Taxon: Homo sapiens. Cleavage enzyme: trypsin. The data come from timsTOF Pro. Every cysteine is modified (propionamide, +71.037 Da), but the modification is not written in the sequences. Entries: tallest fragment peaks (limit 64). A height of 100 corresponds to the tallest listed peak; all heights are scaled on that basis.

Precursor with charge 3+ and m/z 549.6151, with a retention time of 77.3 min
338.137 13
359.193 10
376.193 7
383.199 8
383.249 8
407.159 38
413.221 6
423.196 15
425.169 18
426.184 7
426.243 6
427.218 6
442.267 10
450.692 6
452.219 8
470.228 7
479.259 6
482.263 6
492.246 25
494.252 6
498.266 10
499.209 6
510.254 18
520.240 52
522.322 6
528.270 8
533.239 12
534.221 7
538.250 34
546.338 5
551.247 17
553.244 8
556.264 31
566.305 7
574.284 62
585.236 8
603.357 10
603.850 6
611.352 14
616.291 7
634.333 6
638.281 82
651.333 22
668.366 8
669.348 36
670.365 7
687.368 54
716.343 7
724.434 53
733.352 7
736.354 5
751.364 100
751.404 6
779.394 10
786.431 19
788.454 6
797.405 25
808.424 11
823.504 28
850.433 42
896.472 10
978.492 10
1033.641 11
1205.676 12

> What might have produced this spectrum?
EPESILQVLSQM[Oxidation]EK (confidence 99%)

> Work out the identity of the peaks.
{"y3": 423.20, "y4": 551.25, "y5": 638.28, "y6": 751.36, "y7": 850.43, "y8": 978.49, "b5": 556.26, "b6": 669.35, "b7": 797.41, "b8": 896.47, "y3-CH4SO": 359.19, "y4-H2O": 533.24, "y4-NH3": 534.22, "y5-CH4SO": 574.28, "y6-CH4SO": 687.37, "y6-H2O": 733.35, "y7-CH4SO": 786.43, "b3-H2O": 338.14, "b4-H2O": 425.17, "b5-H2O": 538.25, "b6-H2O": 651.33, "b7-H2O": 779.39, "a5": 528.27, "PESI internal": 427.22, "SILQ internal": 442.27, "PESILQ internal": 668.37}

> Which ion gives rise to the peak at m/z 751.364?
That peak, m/z 751.364, is y6: the last 6 residues (LSQMEK), charge 1+.